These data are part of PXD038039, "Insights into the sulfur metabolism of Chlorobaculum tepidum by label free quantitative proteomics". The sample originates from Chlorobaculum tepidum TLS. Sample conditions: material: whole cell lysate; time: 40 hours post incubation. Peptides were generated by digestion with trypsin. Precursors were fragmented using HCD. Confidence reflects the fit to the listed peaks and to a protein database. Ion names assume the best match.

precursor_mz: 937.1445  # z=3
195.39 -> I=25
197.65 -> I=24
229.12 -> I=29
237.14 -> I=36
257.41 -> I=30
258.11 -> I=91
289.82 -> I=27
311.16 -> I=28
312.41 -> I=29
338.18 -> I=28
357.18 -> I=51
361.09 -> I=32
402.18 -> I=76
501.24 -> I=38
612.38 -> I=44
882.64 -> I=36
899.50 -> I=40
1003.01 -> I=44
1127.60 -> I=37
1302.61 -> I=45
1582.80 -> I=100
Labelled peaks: 612.38 (y5), 899.50 (y8), 1127.60 (y10), 1582.80 (y14), 402.18 (b3), 501.24 (b4), 338.18 (int(HVT))
Proposed sequence: TYHVTFNPPAVPDKDDLTGEPLVQR (good)
Elemental formula: C126H193N33O40
Calculated mass: 2808.4083 Da
Explained intensity: 41%
Bond coverage: 6 of 24
Source protein: Adenylate kinase (adk, Q8KD69)
Position in protein: 132-156
Organism: Chlorobaculum tepidum
Stretches of unproven order: T1-H3, T5-V11, P12-D15, D16-L17, T18-E20, P21-R25